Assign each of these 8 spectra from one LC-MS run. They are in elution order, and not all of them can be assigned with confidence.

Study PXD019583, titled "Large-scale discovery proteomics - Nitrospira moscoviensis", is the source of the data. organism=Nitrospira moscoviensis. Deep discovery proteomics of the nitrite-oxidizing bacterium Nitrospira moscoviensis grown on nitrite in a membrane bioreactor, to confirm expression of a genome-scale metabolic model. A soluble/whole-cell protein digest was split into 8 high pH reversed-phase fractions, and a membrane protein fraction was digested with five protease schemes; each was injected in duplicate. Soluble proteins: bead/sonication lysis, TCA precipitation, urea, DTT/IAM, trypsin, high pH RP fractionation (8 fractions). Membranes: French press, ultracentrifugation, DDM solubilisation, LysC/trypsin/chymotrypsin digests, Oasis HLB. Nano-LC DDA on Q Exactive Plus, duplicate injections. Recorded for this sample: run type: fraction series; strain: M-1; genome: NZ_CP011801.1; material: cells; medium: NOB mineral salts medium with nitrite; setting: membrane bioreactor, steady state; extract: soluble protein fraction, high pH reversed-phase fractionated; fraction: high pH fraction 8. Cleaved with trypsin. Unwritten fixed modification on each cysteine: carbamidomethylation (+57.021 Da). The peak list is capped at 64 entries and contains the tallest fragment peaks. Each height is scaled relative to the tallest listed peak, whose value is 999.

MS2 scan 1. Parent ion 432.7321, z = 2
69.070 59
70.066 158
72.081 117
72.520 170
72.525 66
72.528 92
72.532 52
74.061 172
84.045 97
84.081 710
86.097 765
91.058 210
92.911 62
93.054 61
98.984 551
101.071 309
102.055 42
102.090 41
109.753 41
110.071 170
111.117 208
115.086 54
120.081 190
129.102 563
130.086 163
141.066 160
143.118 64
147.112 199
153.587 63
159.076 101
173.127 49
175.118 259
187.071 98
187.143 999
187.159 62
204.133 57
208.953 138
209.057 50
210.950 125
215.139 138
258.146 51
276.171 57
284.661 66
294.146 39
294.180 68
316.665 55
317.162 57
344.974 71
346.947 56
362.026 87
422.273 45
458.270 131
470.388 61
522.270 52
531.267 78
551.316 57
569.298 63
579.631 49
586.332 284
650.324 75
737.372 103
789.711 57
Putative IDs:
1) TLQTVM(ox)R [toss-up, 60%]
2) something else [toss-up, 40%]
Peak assignments: {"y1 +R": 175.118, "y4 +TVM(ox)": 522.270, "y5 +Q": 650.324, "b2 +TL": 215.139, "y4-CH4SO": 458.270, "y5-CH4SO": 586.332, "y5-H2O²⁺": 316.665, "a1": 74.061, "a2": 187.143, "imm(V)": 72.081, "imm(Q-NH3)": 84.045, "imm(L/I)": 86.097, "imm(Q)": 101.071}

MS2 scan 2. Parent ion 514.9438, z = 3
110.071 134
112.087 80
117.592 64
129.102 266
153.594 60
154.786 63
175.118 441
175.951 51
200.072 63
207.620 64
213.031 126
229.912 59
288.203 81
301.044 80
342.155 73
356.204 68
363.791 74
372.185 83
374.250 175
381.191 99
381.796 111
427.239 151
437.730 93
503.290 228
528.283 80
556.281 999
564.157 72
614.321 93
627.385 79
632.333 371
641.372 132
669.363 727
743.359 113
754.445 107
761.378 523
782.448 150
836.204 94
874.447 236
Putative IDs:
1) RQAAEILEEEAKR [near certain, 99%]
Mods: none
Precursor error: -4.3 ppm
Protein match: Small ribosomal subunit protein uS2 (rpsB, A0A0K2GB56)
Protein's organism: Nitrospira moscoviensis
Peak assignments: {"y1 +R": 175.118, "y3 +AK": 374.250, "y4 +E": 503.290, "y5 +E": 632.333, "y6 +E": 761.378, "y6²⁺": 381.191, "y7²⁺ +L": 437.730, "b3 +RQA": 356.204, "b4 +A": 427.239, "b5 +E": 556.281, "b6 +I": 669.363, "b7 +L": 782.448, "y5-H2O": 614.321, "y6-H2O": 743.359, "y6-H2O²⁺": 372.185, "a5": 528.283, "a6": 641.372, "imm(R-NH3)": 112.087}

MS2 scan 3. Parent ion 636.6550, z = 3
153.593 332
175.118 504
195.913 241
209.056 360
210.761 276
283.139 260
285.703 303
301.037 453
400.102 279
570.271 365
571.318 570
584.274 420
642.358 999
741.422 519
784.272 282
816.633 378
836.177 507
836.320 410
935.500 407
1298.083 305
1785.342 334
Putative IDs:
1) FSGATHGLMAGHVAPEAVR [very likely, 90%]
Mods: none
Precursor error: -2.1 ppm
Protein match: Dihydroxy-acid dehydratase (ilvD, A0A0K2GGT9)
Protein's organism: Nitrospira moscoviensis
Peak assignments: {"y1 +R": 175.118, "y5": 571.318, "y6 +A": 642.358, "y7 +V": 741.422, "y9 +GH": 935.500, "b12²⁺": 584.274}

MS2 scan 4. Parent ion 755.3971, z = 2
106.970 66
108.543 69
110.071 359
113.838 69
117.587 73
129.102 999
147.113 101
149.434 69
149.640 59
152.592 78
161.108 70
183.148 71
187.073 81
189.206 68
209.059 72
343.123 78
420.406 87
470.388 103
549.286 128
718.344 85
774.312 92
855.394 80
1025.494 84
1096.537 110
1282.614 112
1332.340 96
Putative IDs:
1) KVWAIAYETTEAK [very likely, 90%]
Mods: none
Precursor error: -5.2 ppm
Protein match: Alanine dehydrogenase (ald, A0A0K2G9F4)
Protein's organism: Nitrospira moscoviensis
Peak assignments: {"y1 +K": 147.113, "y5": 549.286, "y10": 1096.537, "y11 +W": 1282.614, "y1-H2O": 129.102}

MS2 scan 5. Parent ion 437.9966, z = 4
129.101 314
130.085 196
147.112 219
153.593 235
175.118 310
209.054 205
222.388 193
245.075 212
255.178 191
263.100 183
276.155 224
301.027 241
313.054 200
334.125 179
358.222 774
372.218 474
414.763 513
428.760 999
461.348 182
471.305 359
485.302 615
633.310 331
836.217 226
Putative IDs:
1) RRPFSVILFDEIEK [very likely, 90%]
Mods: none
Precursor error: -2.7 ppm
Protein match: Chaperone protein ClpB (clpB, A0A0K2GCG7)
Protein's organism: Nitrospira moscoviensis
Peak assignments: {"y1 +K": 147.112, "y2 +E": 276.155, "y5 +DEI": 633.310, "b6²⁺": 372.218, "b7²⁺ +I": 428.760, "b8²⁺ +L": 485.302, "y1-H2O": 129.101, "y1-NH3": 130.085, "internal DE": 245.075, "internal FD": 263.100}

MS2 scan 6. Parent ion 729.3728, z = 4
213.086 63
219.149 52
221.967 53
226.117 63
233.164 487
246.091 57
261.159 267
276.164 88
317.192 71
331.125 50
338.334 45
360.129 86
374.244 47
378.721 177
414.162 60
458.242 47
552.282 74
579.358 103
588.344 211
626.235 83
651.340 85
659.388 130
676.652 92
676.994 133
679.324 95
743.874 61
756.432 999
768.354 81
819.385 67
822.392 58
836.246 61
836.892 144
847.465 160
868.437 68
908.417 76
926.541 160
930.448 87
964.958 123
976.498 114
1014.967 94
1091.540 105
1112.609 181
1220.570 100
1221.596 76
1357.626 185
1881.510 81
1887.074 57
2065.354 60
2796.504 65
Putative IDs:
1) QTSDQTVLQDHEIGHIWGIPAGTLAAR [toss-up, 60%]
2) something else [toss-up, 40%]
Peak assignments: {"y3 +AAR": 317.192, "y6 +GTL": 588.344, "y7 +A": 659.388, "y8 +P": 756.432, "y8²⁺": 378.721, "y10 +GI": 926.541, "y11 +W": 1112.609, "b2-NH3": 213.086, "b4-H2O": 414.162, "b14-NH3²⁺": 768.354, "b15-NH3²⁺": 836.892, "b18-NH3²⁺": 1014.967, "internal PAG": 226.117, "internal SDQ": 331.125}
Probable co-eluting peptide: IFLMNNVHEDEPVVFETR [z=3] - b2 261.159, y2 276.164, b3 374.244, y5 651.340, y7 847.465, y9 1091.540, y10 1220.570, y11 1357.626

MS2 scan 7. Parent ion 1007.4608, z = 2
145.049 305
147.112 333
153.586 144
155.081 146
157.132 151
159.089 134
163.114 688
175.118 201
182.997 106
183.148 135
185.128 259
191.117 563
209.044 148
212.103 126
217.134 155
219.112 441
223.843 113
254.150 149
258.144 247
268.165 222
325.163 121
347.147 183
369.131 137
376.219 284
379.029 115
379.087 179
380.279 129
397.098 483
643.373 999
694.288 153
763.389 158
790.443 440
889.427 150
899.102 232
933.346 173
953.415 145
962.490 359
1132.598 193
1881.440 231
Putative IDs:
1) AFFDGNDDGIGDFPGLTQK [very likely, 90%]
Mods: none
Precursor error: -2.3 ppm
Protein match: maltose alpha-D-glucosyltransferase (treS, A0A0K2GH45)
Protein's organism: Nitrospira moscoviensis
Peak assignments: {"y1 +K": 147.112, "y3 +TQ": 376.219, "y6 +PGL": 643.373, "y7 +F": 790.443, "y9 +GD": 962.490, "y11 +GI": 1132.598, "b2 +AF": 219.112, "y2-NH3": 258.144, "a2": 191.117, "internal PG": 155.081, "internal PGL": 268.165}

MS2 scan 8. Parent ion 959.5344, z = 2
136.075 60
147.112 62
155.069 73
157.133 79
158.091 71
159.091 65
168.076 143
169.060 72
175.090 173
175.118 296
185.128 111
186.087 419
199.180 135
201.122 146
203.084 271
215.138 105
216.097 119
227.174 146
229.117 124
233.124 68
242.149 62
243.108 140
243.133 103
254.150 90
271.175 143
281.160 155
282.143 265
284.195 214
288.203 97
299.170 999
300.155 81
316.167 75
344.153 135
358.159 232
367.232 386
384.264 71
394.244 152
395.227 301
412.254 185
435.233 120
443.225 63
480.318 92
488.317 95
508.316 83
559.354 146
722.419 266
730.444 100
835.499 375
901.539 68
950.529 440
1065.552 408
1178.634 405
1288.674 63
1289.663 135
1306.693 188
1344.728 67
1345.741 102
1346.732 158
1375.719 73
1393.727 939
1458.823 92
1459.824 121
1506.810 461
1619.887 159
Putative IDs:
1) QGLLLSQLDDIYATVLR [near certain, 99%]
Mods: none
Precursor error: -1.5 ppm
Protein match: Putative Oligoendopeptidase F (NITMOv2_3603, A0A0K2GGB6)
Protein's organism: Nitrospira moscoviensis
Peak assignments: {"y1 +R": 175.118, "y2 +L": 288.203, "y4 +TV": 488.317, "y5 +A": 559.354, "y6 +Y": 722.419, "y7 +I": 835.499, "y8 +D": 950.529, "y9 +D": 1065.552, "y10 +L": 1178.634, "y11 +Q": 1306.693, "y12 +S": 1393.727, "y13 +L": 1506.810, "y14 +L": 1619.887, "b2 +QG": 186.087, "b3 +L": 299.170, "b4 +L": 412.254, "y11-H2O": 1288.674, "y11-NH3": 1289.663, "y12-H2O": 1375.719, "b2-H2O": 168.076, "b2-NH3": 169.060, "b3-H2O": 281.160, "b3-NH3": 282.143, "b4-H2O": 394.244, "b4-NH3": 395.227, "b5-NH3": 508.316, "a2": 158.091, "a3": 271.175, "internal LL-CO": 199.180, "internal LS": 201.122, "internal SQ": 216.097, "internal LL": 227.174, "internal LD": 229.117, "internal QL": 242.149, "internal GLL": 284.195, "imm(Y)": 136.075}